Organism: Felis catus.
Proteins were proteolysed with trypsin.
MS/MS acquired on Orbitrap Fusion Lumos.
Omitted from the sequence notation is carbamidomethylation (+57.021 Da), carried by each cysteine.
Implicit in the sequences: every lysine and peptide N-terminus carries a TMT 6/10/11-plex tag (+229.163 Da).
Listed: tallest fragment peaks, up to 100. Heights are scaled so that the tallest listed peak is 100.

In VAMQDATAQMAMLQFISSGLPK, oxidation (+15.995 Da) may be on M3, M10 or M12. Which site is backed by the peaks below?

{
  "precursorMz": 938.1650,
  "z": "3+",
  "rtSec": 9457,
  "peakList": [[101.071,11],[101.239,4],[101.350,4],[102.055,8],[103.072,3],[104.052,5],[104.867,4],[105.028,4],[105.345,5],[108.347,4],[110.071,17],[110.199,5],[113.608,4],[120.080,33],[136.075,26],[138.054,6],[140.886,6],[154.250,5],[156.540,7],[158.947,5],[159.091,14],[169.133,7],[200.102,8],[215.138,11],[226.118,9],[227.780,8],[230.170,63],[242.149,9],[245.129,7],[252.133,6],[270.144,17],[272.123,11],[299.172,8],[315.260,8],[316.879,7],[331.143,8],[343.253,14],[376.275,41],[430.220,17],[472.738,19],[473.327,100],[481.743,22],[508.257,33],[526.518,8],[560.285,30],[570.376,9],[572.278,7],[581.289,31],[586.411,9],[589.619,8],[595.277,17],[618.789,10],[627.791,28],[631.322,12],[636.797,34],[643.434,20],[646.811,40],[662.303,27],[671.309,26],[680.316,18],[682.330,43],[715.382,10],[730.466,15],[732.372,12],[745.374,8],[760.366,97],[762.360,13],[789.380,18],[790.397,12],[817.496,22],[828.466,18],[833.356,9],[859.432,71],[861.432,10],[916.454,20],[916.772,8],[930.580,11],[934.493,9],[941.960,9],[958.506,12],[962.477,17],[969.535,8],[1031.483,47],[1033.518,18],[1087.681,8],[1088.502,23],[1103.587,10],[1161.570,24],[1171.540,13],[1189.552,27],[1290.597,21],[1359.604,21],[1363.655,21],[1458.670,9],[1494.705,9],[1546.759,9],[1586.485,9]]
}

The modification is placed on M3, which gives VAM[+15.9949]QDATAQMAMLQFISSGLPK. Localization to M3 is in line with b7 at 962.477, b8 at 1033.518 and b9 at 1161.570; localization to M10 is not. b8 at 1033.518, b9 at 1161.570 and b11 at 1363.655 will fit M3 but will not fit M12.

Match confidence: firm, 99%
Ions assigned: {"y1": 376.275, "y2": 473.327, "y3": 586.411, "y4": 643.434, "y5": 730.466, "y6": 817.496, "y7": 930.580, "b5": 790.397, "b6": 861.432, "b7": 962.477, "b8": 1033.518, "b9": 1161.570, "b11": 1363.655, "b12": 1494.705, "int AQM": 331.143, "Q immonium": 101.071, "M immonium": 104.052, "F immonium": 120.080, "cleaved tag": 230.170}